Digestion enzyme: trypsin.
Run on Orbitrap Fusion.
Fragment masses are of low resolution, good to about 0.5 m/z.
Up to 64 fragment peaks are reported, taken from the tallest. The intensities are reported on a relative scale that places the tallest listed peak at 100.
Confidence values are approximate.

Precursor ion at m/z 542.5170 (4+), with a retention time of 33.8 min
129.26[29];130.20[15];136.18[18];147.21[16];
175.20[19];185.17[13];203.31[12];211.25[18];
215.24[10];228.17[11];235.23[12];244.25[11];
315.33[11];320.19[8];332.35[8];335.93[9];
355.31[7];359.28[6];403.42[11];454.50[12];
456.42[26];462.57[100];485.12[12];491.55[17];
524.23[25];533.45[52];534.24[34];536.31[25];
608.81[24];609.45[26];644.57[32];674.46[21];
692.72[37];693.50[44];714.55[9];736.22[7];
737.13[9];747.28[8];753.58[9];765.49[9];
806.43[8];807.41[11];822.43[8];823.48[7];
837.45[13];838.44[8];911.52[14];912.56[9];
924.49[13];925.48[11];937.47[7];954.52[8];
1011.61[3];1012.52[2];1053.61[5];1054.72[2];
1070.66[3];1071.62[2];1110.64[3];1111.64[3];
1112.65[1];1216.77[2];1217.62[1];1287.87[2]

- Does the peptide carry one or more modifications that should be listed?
  None.

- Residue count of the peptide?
  It contains 21 residues.

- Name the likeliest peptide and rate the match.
  * TTGFDSSSPAYAAPHFSKPAK: 99%

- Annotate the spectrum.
  147.21,y1
315.33,y3
911.52,y8
1053.61,y10
1216.77,y11
608.81,y11(2+)
1287.87,y12
644.57,y12(2+)
692.72,y13(2+)
462.57,y13(3+)
491.55,y14(3+)
954.52,y18(2+)
203.31,b2
674.46,b20(3+)
129.26,y1-H2O
185.17,b2-H2O
765.49,b8-H2O
175.20,a2
456.42,y8(2+) or y13-H2O(3+)
136.18,Y immonium
912.56,y8+i
1054.72,y10+i
1217.62,y11+i

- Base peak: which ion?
  That peak, m/z 462.57, is y13(3+): the last 13 residues (PAYAAPHFSKPAK), charge 3+.

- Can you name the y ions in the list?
  y1, y3, y8, y10, y11, y12, y13, y14 and y18.

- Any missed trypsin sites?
  Count: 0.

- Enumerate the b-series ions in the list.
  b2 and b20.